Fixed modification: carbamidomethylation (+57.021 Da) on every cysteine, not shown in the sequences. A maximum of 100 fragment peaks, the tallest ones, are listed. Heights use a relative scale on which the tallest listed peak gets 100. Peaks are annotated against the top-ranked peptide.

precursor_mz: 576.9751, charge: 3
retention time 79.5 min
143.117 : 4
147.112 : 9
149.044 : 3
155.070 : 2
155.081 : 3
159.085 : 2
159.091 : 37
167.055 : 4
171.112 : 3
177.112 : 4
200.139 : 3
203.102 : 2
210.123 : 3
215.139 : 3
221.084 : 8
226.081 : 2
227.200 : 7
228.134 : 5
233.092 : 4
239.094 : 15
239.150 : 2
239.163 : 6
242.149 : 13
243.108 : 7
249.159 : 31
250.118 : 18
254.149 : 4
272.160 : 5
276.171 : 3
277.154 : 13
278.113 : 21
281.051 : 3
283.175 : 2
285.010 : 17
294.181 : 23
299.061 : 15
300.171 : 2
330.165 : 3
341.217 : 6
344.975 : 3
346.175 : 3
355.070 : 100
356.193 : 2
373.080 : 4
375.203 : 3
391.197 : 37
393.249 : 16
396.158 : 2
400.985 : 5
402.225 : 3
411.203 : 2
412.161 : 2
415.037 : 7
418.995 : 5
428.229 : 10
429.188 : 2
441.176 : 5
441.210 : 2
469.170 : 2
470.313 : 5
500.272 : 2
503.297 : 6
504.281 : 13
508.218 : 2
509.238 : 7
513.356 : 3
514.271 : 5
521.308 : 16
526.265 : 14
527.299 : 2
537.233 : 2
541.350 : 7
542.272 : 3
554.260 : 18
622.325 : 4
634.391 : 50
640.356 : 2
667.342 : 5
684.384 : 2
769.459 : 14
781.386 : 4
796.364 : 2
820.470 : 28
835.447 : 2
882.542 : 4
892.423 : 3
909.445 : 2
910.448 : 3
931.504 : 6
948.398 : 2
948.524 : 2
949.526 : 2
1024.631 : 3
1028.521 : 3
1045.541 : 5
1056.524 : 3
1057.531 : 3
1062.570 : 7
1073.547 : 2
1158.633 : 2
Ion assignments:
147.112 y1 +K
294.181 y2 +F
393.249 y3 +V
521.308 y4 +Q
634.391 y5 +L
820.470 y6 +W
948.524 y7 +Q
1062.570 y8 +N
277.154 b2 +LY
391.197 b3 +N
554.260 b4 +Y
667.342 b5 +I
781.386 b6 +N
909.445 b7 +Q
276.171 y2-18
503.297 y4-18
504.281 y4-17
402.225 y6-17^2
931.504 y7-17
1045.541 y8-17
1158.633 y9-17
537.233 b4-17
892.423 b7-17
249.159 a2
526.265 a4
200.139 internal-IN-28
228.134 internal-IN
242.149 internal-LQ
243.108 internal-NQ
250.118 internal-YN-28
278.113 internal-YN
300.171 internal-WL
341.217 internal-LQV
356.193 internal-INQ
375.203 internal-QVF
428.229 internal-QWL
429.188 internal-NQW
441.176 internal-YNY
527.299 internal-WLQV
542.272 internal-INQW
159.091 Imm-W
949.526 y7 iso1
Match: LYNYINQWLQVFK
Chance of being right: 99%
Molecular formula: C85H121N19O20 | Bond coverage: 11 of 12 | Neutral mass: 1727.903 Da

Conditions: The sample under study is from Drosophila melanogaster. The sample: material: ovary; extract: streptavidin-enriched biotinylated peptides. Protease: trypsin. MS/MS on Orbitrap Eclipse, fragmentation by HCD.